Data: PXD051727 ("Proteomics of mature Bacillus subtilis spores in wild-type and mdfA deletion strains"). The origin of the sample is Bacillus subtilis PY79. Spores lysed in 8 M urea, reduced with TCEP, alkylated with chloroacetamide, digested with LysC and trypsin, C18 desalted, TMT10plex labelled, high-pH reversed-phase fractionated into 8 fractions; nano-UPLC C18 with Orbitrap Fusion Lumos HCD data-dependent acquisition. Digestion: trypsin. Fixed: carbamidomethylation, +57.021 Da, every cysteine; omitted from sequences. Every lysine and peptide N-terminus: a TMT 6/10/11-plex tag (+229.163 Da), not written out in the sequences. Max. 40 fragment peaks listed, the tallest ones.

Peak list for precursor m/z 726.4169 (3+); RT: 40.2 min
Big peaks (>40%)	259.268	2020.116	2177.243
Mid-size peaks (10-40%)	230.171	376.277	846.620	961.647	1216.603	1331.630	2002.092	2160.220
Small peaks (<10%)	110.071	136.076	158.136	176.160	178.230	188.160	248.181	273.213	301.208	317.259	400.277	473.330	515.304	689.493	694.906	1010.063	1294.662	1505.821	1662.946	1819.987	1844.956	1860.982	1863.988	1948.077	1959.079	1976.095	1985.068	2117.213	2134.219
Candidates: {"AVDAERETDDLKK": "firm, 99%"}
Elemental formula: C85[13C]12H164N21[15N]3O31 | Intensity explained: 37% | Backbone bonds with an ion: 6 of 12 | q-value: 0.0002 | Species: Bacillus subtilis | Neutral mass: 2176.229 Da | Residues the ladder does not order: A4-D9, L11-K12
Assigned peaks: 2177.243 (parent); 230.171 (cleaved tag); 846.620 (y3); 1331.630 (b10); 1216.603 (b9); 376.277 (y1); 961.647 (y4); 515.304 (b3); 1662.946 (y10); 301.208 (b1); 273.213 (a1); 400.277 (b2)